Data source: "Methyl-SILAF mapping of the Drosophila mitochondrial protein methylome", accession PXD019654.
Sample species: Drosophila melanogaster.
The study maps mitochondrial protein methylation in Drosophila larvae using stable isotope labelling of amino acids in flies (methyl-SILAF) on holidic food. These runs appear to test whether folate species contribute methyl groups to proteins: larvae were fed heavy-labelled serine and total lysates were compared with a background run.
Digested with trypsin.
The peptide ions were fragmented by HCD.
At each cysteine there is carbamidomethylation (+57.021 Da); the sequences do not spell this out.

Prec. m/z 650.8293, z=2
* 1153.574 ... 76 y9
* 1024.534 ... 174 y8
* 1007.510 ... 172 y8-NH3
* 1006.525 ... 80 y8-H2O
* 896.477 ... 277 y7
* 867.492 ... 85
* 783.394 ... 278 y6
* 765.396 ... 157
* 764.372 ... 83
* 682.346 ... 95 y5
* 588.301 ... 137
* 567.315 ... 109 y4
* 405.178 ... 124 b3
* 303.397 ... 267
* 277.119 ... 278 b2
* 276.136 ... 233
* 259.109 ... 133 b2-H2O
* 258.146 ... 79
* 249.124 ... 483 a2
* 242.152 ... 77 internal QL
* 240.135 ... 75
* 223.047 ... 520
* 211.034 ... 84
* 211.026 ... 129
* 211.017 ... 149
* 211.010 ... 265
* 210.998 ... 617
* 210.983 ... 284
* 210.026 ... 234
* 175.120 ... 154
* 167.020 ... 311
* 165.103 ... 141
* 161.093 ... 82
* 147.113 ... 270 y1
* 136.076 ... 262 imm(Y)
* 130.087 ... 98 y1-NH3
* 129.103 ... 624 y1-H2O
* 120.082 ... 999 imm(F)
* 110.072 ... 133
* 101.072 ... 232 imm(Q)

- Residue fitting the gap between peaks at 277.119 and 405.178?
  gap=128.059; residue=glutamine (Q); residue mass=128.059

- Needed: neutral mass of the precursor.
  Mass (neutral) 1299.644 Da, computed as (m/z − 1.00728) × 2.

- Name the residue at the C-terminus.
  K = lysine.

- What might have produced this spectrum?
  1) FEQLTDEYKK | 0.99

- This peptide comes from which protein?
  FI16621p1 (CG30005-RA, H0RNE2), residues 59 to 68 (shared; other genes: 1).

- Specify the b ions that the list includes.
  b2 and b3.

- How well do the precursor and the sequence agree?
  theoretical_mz=650.8246; error=+7.2 ppm.

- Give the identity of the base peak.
  m/z 120.082 is labelled imm(F), which refers to the immonium ion of phenylalanine.